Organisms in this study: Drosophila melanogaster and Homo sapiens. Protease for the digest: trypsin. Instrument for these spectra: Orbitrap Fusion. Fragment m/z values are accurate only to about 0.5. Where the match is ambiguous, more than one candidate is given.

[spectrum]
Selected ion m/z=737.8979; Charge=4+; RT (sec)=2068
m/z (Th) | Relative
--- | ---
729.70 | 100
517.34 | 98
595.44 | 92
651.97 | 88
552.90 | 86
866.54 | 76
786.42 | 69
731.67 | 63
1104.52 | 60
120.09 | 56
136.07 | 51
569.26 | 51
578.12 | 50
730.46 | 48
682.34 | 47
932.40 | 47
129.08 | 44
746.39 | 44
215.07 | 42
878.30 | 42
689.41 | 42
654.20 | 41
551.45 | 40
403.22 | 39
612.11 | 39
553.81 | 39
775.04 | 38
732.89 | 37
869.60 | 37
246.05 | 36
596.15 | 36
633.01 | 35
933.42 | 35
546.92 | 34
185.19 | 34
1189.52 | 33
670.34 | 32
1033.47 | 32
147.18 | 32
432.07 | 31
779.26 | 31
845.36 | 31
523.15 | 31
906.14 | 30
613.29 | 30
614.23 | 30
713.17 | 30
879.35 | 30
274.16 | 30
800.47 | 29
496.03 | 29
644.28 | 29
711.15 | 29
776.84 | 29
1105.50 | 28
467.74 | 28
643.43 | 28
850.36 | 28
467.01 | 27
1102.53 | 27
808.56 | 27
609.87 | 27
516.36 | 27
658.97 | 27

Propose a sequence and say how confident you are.
KPLHEDEIAAIC(+57.02)LGVLSGLSYLHSLGR (0.99)

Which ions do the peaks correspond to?
432.07,y4
569.26,y5
682.34,y6
845.36,y7
932.40,y8
467.01,y8²⁺
1102.53,y10
1189.52,y11
729.70,y14²⁺
786.42,y15²⁺
866.54,y16²⁺
578.12,y16³⁺
1033.47,b9
517.34,b9²⁺
1104.52,b10
552.90,b10²⁺
689.41,b12²⁺
136.07,immonium Y
933.42,y8 M+1
1105.50,b10 M+1

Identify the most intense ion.
The signal at m/z 729.70 is annotated y14²⁺: the last 14 residues (GVLSGLSYLHSLGR), charge 2+.

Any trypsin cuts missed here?
None were missed.